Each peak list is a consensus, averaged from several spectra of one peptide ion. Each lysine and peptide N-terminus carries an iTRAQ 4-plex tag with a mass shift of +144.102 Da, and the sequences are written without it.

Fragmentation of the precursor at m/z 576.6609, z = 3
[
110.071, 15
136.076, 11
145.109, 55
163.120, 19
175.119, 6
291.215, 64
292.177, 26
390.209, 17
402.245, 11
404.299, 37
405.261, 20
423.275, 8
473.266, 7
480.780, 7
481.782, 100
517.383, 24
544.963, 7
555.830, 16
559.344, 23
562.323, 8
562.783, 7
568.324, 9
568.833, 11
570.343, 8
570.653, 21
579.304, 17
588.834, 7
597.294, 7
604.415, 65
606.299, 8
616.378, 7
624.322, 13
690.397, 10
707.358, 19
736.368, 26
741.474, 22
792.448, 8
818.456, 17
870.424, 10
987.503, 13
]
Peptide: VHNETYVHSLIK (0.99)
Calculated mass: 1726.9610 Da
Share of listed intensity explained: 50%
Cleavages seen: 6 of 11
Order taken from the database: V1-E4, T5-V7
Peak identities:
110.071: H immonium
136.076: Y immonium
145.109: whole tag
291.215: y1
404.299: y2
517.383: y3
562.783: b8^2+
570.653: precursor-H2O^3+
597.294: b9-H2O^2+
604.415: y4
606.299: b9^2+
624.322: b4
707.358: b5-H2O
741.474: y5
870.424: b6-H2O
987.503: b7

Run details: The biological material was derived from Plasmodium falciparum. Spectra were acquired by HCD fragmentation.